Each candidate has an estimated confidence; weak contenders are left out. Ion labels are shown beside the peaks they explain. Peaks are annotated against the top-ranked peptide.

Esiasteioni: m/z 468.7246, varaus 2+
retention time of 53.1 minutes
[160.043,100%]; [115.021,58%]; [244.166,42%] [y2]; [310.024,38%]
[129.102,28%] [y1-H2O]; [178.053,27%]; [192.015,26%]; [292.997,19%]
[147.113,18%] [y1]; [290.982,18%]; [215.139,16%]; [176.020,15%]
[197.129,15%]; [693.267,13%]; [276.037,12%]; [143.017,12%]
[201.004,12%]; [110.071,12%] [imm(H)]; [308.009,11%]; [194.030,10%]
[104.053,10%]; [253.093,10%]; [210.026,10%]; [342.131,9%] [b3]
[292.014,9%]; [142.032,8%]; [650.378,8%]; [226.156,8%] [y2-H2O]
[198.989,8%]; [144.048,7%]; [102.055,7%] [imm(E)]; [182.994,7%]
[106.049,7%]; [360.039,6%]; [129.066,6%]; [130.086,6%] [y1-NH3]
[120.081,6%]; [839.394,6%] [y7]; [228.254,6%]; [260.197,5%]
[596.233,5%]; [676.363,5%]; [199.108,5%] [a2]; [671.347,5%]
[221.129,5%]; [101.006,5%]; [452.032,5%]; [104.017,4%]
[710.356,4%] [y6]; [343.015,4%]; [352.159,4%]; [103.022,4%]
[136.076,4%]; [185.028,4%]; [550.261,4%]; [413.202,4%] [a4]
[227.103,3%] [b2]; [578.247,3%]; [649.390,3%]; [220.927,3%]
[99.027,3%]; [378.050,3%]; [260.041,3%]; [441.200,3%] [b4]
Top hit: PEDVHDPK (prob. 99%)
Molecular formula: C40H61N11O15 | Calculated mass: 935.4349 Da | Mass error: -0.2 ppm | Share of listed intensity explained: 21% | Observed mass: 935.435 Da | Specificity: one end was not made by the enzyme | Order not fixed by the main ion series: H5-D6

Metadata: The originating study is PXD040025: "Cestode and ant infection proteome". Biological source: Temnothorax nylanderi. Protease: trypsin. Instrument used: Q Exactive HF. Fragmentation used: HCD.